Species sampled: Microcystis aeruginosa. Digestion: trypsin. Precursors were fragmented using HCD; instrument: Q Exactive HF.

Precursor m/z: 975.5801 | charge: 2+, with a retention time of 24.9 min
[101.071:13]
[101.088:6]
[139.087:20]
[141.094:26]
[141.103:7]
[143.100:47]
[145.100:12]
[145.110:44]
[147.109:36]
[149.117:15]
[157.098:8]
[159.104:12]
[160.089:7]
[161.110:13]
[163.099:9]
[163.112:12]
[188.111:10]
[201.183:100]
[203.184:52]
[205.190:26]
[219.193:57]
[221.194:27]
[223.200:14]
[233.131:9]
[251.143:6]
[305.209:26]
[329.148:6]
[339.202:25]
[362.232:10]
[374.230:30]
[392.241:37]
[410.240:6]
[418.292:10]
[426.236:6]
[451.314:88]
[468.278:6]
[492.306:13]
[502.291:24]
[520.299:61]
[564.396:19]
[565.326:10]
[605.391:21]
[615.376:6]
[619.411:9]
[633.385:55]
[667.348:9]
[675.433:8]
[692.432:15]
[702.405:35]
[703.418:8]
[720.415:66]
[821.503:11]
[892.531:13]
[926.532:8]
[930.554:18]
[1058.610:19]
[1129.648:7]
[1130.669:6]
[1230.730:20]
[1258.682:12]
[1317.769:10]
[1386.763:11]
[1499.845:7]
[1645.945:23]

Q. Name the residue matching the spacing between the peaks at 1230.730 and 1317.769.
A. For a gap of 87.039, the match is serine (S), with residue mass 87.032.

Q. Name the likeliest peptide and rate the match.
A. [iTRAQ8plex]-SQLSPLQAEQIK[iTRAQ8plex] - probable, 90%

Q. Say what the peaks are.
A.
| m/z | ion |
|---|---|
| 451.314 | y1 |
| 720.415 | b4 |
| 520.299 | b2 |
| 633.385 | b3 |
| 392.241 | b1 |
| 702.405 | b4-H2O |
| 305.209 | intact tag |
| 339.202 | PLQ internal |
| 502.291 | b2-H2O |
| 605.391 | a3 |
| 1230.730 | y8 |
| 564.396 | y2 |
| 1058.610 | b7 |
| 930.554 | b6 |
| 492.306 | a2 |
| 892.531 | y5 |
| 101.071 | Imm-Q |
| 1258.682 | b9 |
| 1386.763 | b10 |
| 821.503 | y4 |
| 1317.769 | y9 |
| 675.433 | y3-NH3 |
| 1499.845 | b11 |
| 1129.648 | b8 |
| 615.376 | b3-H2O |
| 410.240 | PLQA internal |

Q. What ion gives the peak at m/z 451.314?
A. For m/z 451.314, the assignment is y1: the last residue (K), charge 1+.

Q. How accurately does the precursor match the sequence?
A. We calculate m/z 975.5776, so the error is +2.5 ppm.

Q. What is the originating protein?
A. Cytoskeleton protein RodZ-like C-terminal domain-containing protein (MAE_41780, B0JS42), residues 2 to 13.

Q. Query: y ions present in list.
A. y1, y2, y4, y5, y8 and y9.